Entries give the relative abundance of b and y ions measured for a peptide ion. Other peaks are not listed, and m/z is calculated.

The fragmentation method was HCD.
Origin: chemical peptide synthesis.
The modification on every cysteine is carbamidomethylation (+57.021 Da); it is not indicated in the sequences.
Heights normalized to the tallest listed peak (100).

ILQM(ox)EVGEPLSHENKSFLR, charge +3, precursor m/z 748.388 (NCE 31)
175.119	15	y1
227.175	22	b2
355.234	18	b3
502.269	4	b4
515.775	11	y8++
522.303	10	y4
559.291	14	y9++
631.312	4	b5
650.398	4	y5
664.359	94	y11++
728.881	6	y12++
740.361	3	b13++
757.392	100	y13++
764.441	11	y6
806.926	41	y14++
871.447	37	y15++
893.484	17	y7
904.946	4	b16++
944.965	37	y16++
1008.994	14	y17++
1030.543	10	y8
1065.536	5	y18++
1117.575	12	y9
1327.712	18	y11
1513.776	4	y13

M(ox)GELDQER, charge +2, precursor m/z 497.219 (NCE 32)
175.119	100	y1
205.064	38	b2
304.162	21	y2
334.107	62	b3
432.220	57	y3
547.247	57	y4
660.331	95	y5
789.374	73	y6
846.395	71	y7

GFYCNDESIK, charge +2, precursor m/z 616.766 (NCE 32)
147.113	30	y1
205.097	23	b2
260.197	10	y2
347.229	20	y3
368.160	7	b3
433.190	10	y7++
476.271	16	y4
514.721	29	y8++
591.298	14	y5
705.341	59	y6
865.372	100	y7
1028.435	67	y8

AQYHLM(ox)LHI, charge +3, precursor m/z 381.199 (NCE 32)
132.102	17	y1
200.103	19	b2
269.161	100	y2
363.166	2	b3
382.245	24	y3
390.215	36	y6++
471.747	7	y7++
500.225	4	b4
529.280	19	y4
613.309	4	b5
642.364	34	y5
760.345	3	b6
779.423	8	y6

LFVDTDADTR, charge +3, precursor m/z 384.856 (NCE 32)
175.119	55	y1
261.160	100	b2
276.167	62	y2
360.228	13	b3
391.194	56	y3
462.231	45	y4
475.255	11	b4
576.303	5	b5
577.258	10	y5
793.332	5	y7